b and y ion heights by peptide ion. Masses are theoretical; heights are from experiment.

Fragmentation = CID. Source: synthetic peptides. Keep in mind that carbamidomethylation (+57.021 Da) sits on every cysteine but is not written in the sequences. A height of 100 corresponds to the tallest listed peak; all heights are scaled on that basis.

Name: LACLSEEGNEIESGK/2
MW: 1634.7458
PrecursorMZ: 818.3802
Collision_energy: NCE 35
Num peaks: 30
291.1663 20 y3
345.1591 25 b3
417.2036 1 y8++
420.2089 25 y4
458.2432 10 b4
533.2930 20 y5
545.2752 8 b5
546.2462 2 y10++
589.7622 1 y11++
646.3043 2 y12++
662.3356 10 y6
674.3178 12 b6
726.3196 95 y13++
761.8381 6 y14++
776.3785 19 y7
803.3604 26 b7
833.4000 79 y8
860.3818 7 b8
962.4425 59 y9
974.4247 4 b9
1091.4851 47 y10
1103.4674 16 b10
1178.5172 100 y11
1216.5514 25 b11
1291.6012 27 y12
1345.5940 24 b12
1432.6261 8 b13
1451.6318 3 y13
1489.6475 3 b14
1522.6689 1 y14

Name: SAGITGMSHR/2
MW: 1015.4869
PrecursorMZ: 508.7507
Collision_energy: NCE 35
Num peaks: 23
159.0764 2 b2
175.1190 2 y1
216.0979 14 b3
294.1396 1 y5++
312.1779 4 y2
329.1819 9 b4
344.6634 8 y6++
399.2099 12 y3
401.2054 6 y7++
421.6949 1 b9++
429.7162 59 y8++
430.2296 59 b5
465.2347 7 y9++
487.2511 2 b6
530.2504 7 y4
587.2719 39 y5
618.2916 2 b7
688.3195 100 y6
705.3236 1 b8
801.4036 2 y7
842.3825 3 b9
858.4250 10 y8
929.4622 1 y9

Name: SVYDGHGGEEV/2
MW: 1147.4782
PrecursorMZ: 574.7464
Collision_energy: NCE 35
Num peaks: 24
187.1077 27 b2
247.1288 3 y2
314.1403 1 y6++
330.1428 5 b6++
350.1711 4 b3
376.1714 2 y3
387.1643 9 b8++
400.1645 7 y8++
465.1980 8 b4
481.6961 100 y9++
490.2144 4 y5
516.2068 60 b10++
522.2195 8 b5
531.2303 14 y10++
627.2733 1 y6
659.2784 3 b6
684.2947 12 y7
716.2998 2 b7
773.3213 3 b8
799.3217 21 y8
902.3639 12 b9
962.3850 72 y9
1031.4065 17 b10
1061.4534 5 y10